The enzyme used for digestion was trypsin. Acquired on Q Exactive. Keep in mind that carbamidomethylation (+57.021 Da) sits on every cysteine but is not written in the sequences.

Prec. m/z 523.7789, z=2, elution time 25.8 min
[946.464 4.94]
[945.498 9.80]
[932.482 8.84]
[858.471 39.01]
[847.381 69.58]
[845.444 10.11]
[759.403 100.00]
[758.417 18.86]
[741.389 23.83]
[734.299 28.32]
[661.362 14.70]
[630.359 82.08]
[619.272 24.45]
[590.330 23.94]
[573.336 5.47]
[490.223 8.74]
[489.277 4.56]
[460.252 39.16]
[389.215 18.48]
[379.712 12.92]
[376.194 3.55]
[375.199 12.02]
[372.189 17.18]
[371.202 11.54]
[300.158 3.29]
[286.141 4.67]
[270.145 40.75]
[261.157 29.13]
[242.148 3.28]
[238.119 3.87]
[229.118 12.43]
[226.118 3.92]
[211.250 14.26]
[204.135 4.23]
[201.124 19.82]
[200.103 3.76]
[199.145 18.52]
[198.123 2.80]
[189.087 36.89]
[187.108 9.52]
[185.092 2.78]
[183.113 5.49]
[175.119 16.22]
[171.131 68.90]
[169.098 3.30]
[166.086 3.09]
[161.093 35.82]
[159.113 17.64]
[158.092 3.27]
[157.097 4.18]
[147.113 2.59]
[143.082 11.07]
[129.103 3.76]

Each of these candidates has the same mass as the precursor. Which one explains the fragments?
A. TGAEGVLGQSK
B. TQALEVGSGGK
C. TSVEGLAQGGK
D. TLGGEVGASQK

Option C. b and y ion matches: 2 for A, 4 for B, 11 for C and 2 for D.

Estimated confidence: confident, 99%
Labelled peaks: y1-H2O (129.103), y1 (147.113), a2 (161.093), y2-NH3 (187.108), b2 (189.087), int. AQ (200.103), y2 (204.135), int. VE (229.118), int. GLA (242.148), y3 (261.157), b3-H2O (270.145), int. VEG (286.141), int. EGL (300.158), y8-H2O^2 (371.202), y4-NH3 (372.189), y4 (389.215), y5 (460.252), y6 (573.336), y7 (630.359), y8-H2O (741.389), y8 (759.403), y9 (858.471), y10 (945.498)
Likely co-fragmented peptide: LSSPATLNSR/2 at m/z 523.29, with y1 (175.119), b2 (201.124), y3 (376.194), y4 (489.277), y5 (590.330), y6 (661.362), y7 (758.417), y8 (845.444), y9 (932.482)